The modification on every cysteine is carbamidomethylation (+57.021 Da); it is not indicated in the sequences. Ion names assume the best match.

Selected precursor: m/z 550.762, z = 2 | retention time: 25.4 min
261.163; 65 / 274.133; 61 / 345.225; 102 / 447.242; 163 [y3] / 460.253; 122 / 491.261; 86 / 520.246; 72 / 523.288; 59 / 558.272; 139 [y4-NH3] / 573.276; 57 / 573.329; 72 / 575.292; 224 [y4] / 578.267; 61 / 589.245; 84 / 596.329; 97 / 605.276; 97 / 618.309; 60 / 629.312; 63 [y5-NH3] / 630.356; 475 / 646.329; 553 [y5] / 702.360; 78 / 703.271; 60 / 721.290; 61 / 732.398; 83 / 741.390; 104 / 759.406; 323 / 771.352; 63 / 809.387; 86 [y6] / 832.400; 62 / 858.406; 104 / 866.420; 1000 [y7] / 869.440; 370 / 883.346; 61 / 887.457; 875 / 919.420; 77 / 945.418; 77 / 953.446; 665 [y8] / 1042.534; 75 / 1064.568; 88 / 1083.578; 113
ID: FSGYAQWNK
Confidence: near certain, 99%
PTMs: none
Chemical formula: C52H69N13O14
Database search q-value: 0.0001
Observed mass: 1099.509 Da

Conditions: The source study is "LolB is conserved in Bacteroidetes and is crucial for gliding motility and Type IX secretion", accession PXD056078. organism=Flavobacterium johnsoniae. Proteins were proteolysed with trypsin. What were the spectra measured on? timsTOF Pro.